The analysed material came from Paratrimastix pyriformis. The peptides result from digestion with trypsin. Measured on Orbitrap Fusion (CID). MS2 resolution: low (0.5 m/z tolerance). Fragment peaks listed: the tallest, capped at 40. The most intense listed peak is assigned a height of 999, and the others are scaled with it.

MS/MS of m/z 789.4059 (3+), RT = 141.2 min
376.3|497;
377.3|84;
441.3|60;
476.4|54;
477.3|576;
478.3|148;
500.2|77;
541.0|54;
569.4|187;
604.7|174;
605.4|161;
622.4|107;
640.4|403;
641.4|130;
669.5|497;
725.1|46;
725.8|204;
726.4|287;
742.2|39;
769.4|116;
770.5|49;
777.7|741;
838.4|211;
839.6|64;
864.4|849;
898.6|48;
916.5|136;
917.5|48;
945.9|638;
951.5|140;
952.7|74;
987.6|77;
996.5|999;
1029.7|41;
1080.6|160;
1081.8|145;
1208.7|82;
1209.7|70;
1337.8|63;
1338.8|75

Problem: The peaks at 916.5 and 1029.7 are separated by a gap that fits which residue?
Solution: That is a gap of 113.2, so it matches leucine or isoleucine (L/I) (residue mass 113.1).

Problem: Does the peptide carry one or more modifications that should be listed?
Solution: Yes. On the peptide: a TMT 6/10/11-plex tag on the N-terminus, carbamidomethylation on C1 and a TMT 6/10/11-plex tag on K16.

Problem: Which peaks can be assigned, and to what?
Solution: y1 +K(tmt) = 376.3, y3 +YT = 640.4, y5 +EF = 916.5, y6 +L = 1029.7, b5 = 838.4, b6 +L = 951.5, b6^2 = 476.4, b7 +E = 1080.6, b7^2 = 541.0, b8^2 +G = 569.4, b9 +A = 1208.7, b9^2 = 604.7, b10 +E = 1337.8, b10^2 = 669.5, b11^2 +L = 725.8, b13^2 +EF = 864.4, b14^2 +Y = 945.9, y3-18 = 622.4, y5-18 = 898.6, y2 or a2 = 477.3, y1 isotope = 377.3, y3 isotope = 641.4, b5 isotope = 839.6, y5 isotope = 917.5, b6 isotope = 952.7, b9 isotope = 1209.7

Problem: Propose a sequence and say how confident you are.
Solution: (tmt)-C(cam)DGYILEGAELEFYTK(tmt) (almost certain)